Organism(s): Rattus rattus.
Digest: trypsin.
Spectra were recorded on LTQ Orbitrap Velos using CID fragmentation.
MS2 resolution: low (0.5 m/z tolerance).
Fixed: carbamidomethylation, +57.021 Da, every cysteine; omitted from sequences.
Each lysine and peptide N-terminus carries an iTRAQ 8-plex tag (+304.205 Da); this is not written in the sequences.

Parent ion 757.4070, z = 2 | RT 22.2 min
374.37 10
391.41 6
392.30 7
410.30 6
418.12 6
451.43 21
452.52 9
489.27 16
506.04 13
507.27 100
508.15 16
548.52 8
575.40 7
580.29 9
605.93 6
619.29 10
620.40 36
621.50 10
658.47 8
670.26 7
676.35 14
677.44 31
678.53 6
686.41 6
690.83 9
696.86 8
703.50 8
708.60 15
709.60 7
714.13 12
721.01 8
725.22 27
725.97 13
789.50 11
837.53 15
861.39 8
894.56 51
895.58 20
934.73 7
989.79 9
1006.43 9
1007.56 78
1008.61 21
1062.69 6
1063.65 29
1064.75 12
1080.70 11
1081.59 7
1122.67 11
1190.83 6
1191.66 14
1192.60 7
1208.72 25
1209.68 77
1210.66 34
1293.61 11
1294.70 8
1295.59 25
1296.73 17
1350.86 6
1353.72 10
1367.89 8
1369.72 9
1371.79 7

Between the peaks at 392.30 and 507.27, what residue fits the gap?
The match is aspartate (D): gap 114.97, residue mass 115.03.

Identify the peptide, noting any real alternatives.
SDLGPCEK
Certainty: 99%

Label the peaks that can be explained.
b2+	507.27
y6+	1007.56
y5+	894.56
b3+	620.40
b4+	677.44
b7+	1063.65
y1+	451.43
y6+ M+1	1008.61
y5+ M+1	895.58
b2+ M+1	508.15
b2-H2O+	489.27
y4+	837.53
b7+ M+1	1064.75
y7+	1122.67
b3+ M+1	621.50
y1+ M+1	452.52
y2+	580.29
b1+	392.30
y4-H2O++	410.30
b4+ M+1	678.53